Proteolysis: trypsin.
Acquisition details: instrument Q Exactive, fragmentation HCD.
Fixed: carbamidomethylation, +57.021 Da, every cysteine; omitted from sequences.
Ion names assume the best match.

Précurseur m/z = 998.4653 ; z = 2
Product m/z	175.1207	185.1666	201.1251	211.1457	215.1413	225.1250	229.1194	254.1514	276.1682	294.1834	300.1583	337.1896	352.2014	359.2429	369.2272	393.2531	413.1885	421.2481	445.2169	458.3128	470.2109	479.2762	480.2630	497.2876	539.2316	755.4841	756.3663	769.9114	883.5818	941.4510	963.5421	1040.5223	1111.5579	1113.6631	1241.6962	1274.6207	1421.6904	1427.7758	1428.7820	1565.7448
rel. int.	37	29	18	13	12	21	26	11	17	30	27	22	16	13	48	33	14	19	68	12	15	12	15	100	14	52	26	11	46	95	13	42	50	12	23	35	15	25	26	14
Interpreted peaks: 175.1207: y1 +R, 369.2272: y3 +PP, 497.2876: y4 +Q, 756.3663: y7 +GSD, 941.4510: y9 +GQ, 1040.5223: y10 +V, 1111.5579: y11 +A, 1274.6207: y12 +Y, 1421.6904: y13 +F, 1565.7448: y15 +GS, 300.1583: b3 +ELG, 352.2014: y3-NH3, 479.2762: y4-H2O, 480.2630: y4-NH3, 225.1250: b2-H2O, 413.1885: b4-H2O, 470.2109: b5-H2O, 215.1413: a2
Best candidate: ELGMGSFYAVGQGSDQPPR
Confidence: 99%
Elemental formula: C86H130N24O29S
Theoretical neutral mass: 1994.9156 Da
Mass error: +0.2 ppm
Bond coverage: 11 of 18
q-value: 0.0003
Neutral mass: 1994.916 Da